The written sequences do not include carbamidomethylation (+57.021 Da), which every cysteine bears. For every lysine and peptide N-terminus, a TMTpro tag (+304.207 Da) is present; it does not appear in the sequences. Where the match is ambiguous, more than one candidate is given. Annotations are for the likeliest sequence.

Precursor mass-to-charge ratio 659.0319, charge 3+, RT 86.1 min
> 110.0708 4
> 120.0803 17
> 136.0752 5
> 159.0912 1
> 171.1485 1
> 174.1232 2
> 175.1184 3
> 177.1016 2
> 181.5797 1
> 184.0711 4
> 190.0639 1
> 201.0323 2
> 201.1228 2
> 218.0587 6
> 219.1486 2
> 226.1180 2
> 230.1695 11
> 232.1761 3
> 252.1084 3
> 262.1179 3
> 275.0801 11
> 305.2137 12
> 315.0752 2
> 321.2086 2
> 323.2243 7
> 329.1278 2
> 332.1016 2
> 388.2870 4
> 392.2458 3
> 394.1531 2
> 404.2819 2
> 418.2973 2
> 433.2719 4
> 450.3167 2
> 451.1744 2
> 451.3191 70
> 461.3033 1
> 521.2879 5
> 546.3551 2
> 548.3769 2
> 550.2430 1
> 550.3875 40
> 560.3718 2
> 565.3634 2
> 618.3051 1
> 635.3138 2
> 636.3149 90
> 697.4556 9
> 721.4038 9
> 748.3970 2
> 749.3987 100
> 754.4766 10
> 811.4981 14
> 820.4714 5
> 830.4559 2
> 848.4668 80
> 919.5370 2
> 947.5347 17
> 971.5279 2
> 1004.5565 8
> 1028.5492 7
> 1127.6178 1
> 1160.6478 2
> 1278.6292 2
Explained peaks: 451.32 y1; 550.39 y2; 697.46 y3; 754.48 y4; 811.50 y5; 971.53 y6; 1028.55 y7; 1127.62 y8; 392.25 b1; 521.29 b2; 636.31 b3; 749.40 b4; 848.47 b5; 947.53 b6; 1004.56 b7; 1278.63 b10; 618.31 b3-H2O; 830.46 b5-H2O; 721.40 a4; 820.47 a5; 919.54 a6; 190.06 int GC-CO; 218.06 int GC; 262.12 int GGF; 275.08 int GCG; 332.10 int GCGG; 120.08 immonium F; 305.21 tag ion
Likeliest peptide: SEDIVVGCGGFVK - very strong
Modifications: only the fixed ones
Theoretical neutral mass: 1974.0741 Da
Error: -0.1 ppm
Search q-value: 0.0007
Protein match: BOS complex subunit NOMO1 (Nomo1, Q6GQT9)
Protein positions: 24-36
Stretches of unproven order: none

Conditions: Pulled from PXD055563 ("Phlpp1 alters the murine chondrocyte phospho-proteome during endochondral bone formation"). The sample was taken from Mus musculus. Experimental condition: material: chondrocytes; extract: total protein (unenriched); fraction: 03. Protein cleavage by trypsin. The mass spectrometer used for acquisition was Orbitrap Fusion Lumos.